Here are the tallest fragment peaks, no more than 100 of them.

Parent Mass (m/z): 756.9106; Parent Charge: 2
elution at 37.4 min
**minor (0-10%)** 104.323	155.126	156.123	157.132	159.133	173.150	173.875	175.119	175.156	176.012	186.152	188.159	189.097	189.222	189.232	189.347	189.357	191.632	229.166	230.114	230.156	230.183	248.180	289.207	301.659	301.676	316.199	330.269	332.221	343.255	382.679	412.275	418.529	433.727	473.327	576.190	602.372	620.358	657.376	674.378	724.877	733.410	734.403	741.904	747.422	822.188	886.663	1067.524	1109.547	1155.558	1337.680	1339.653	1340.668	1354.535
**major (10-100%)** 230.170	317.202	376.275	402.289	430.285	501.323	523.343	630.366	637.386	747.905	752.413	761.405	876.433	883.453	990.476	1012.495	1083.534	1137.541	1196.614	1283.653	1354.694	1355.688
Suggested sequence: [TMT6plex]-SLAEMDNFK[TMT6plex] (confident)
Calculated monoisotopic mass: 1511.8060 Da
Bonds covered: 8 of 8
Source protein: Protein GrpE (grpE, A0A6P1ZE22)
Organism: Oceanidesulfovibrio marinus
Observed mass: 1511.807 Da
Residues whose order the peaks leave open: none
Assignments: 230.170 whole tag, 289.207 a1, 317.202 b1, 376.275 y1, 402.289 a2, 412.275 b2-H2O, 430.285 b2, 473.327 a3, 501.323 b3, 523.343 y2, 602.372 a4, 620.358 y3-NH3, 630.366 b4, 637.386 y3, 733.410 a5, 734.403 y4-H2O, 747.905 precursor-H2O^2, 752.413 y4, 761.405 b5, 876.433 b6, 883.453 y5, 990.476 b7, 1012.495 y6, 1083.534 y7, 1109.547 a8, 1137.541 b8, 1196.614 y8

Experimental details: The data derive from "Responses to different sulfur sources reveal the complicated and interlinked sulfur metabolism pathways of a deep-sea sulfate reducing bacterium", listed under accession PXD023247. In terms of species, the sample is from Oceanidesulfovibrio marinus. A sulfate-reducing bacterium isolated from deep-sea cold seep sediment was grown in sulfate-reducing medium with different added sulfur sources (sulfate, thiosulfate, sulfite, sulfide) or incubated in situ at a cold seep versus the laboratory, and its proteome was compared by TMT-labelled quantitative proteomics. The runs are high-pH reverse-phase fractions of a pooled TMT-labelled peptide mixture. Recorded for this sample: run type: fraction series; strain: CS1; material: cells. Cleavage enzyme: trypsin. The mass spectrometer used was Q Exactive Plus, with HCD as the fragmentation method.